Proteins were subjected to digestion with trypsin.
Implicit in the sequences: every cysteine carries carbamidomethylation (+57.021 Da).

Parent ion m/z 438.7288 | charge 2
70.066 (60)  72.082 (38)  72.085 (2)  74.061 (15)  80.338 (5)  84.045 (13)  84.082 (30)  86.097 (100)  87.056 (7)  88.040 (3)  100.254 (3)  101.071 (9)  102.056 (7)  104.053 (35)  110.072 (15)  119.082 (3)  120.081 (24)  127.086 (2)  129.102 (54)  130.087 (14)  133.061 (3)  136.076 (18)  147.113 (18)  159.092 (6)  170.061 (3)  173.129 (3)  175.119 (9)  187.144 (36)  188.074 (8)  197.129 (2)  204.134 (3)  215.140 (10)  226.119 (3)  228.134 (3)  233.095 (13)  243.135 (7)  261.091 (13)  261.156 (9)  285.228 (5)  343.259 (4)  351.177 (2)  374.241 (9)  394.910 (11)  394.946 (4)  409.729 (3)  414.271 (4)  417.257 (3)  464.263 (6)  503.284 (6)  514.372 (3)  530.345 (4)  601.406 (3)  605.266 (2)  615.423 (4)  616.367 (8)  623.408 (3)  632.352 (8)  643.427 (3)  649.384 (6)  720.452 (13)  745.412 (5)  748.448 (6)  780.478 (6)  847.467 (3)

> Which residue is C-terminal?
Lysine, written K.

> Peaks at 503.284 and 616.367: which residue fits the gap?
The observed gap, 113.083, agrees with the residue mass of leucine or isoleucine (L/I), 113.084.

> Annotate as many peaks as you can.
mz,ion
84.045,imm. E-H2O
84.082,imm. K-NH3
86.097,imm. L/I
87.056,imm. N
102.056,imm. E
104.053,imm. M
129.102,y1-H2O
130.087,y1-NH3
147.113,y1
233.095,a2
261.091,b2
261.156,y2
374.241,y3
503.284,y4
616.367,y5
745.412,y6

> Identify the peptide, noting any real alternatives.
MELELNK (confidence 99%)